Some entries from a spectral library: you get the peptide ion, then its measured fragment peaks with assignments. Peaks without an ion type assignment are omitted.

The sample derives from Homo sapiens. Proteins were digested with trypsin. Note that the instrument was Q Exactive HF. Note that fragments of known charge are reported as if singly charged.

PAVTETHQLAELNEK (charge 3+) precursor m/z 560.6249
147.113|513 y1
169.097|999 b2
258.144|291 y2-H2O
268.164|180 b3
276.155|304 y2
357.178|153 internal ELN
368.157|165 internal ETH
373.174|150 y3-NH3
390.198|248 y3
503.280|363 y4
632.323|207 y5
703.359|296 y6
706.854|181 y12^2+
816.447|467 y7
927.477|172 y8-NH3
944.494|253 y8
1081.559|401 y9
1182.596|212 y10
1582.792|233 y14
Chance of being right: 0.99

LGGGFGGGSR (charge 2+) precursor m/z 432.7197
145.060|42 internal GS
158.092|74 y1-NH3
171.113|158 b2
172.071|26 internal GGG
175.119|187 y1
177.101|31 internal GF-CO
205.096|22 internal GF
228.133|42 b3
245.123|18 y2-NH3
290.643|24 y6^2+
302.145|28 y3-NH3
367.170|16 y9-H2O^2+
376.194|76 y4
416.185|44 y5-NH3
580.284|125 y6
637.304|109 y7
694.327|388 y8
733.338|25 y9-H2O
734.317|52 y9-NH3
751.349|999 y9
Chance of being right: 0.99